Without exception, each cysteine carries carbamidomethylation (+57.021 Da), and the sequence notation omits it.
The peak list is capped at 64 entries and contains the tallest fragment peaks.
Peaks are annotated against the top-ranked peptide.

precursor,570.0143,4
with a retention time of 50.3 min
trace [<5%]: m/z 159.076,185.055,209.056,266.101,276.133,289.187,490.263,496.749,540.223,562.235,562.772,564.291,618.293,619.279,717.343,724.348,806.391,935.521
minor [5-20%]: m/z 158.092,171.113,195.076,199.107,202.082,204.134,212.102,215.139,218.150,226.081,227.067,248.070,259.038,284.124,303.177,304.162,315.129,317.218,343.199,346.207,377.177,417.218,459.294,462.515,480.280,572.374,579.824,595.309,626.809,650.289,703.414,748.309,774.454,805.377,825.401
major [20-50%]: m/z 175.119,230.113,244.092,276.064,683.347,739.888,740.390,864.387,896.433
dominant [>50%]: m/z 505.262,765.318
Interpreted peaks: {"a2": 171.113, "b2": 199.107, "y2": 218.150, "y3": 289.187, "y4": 346.207, "y5": 459.294, "y6": 572.374, "y7": 703.414, "y8": 774.454, "y16²⁺": 805.377}
Leading candidate: TPNAM(ox)HACGHDGHTAMLLGAAK 90%
Modified residues: oxidation on M5; Chemical formula: C93H149N31O30S3; Calculated monoisotopic mass: 2276.0249 Da; Mass error: +1.4 ppm; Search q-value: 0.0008

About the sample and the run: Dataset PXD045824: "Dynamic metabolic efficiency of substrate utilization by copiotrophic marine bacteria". The study covers Alteromonas macleodii and Ruegeria pomeroyi DSS-3. Experimental condition: strain: DSS-3; material: cells; medium: acetate. The proteins had been digested by trypsin. What were the spectra measured on? Orbitrap Fusion.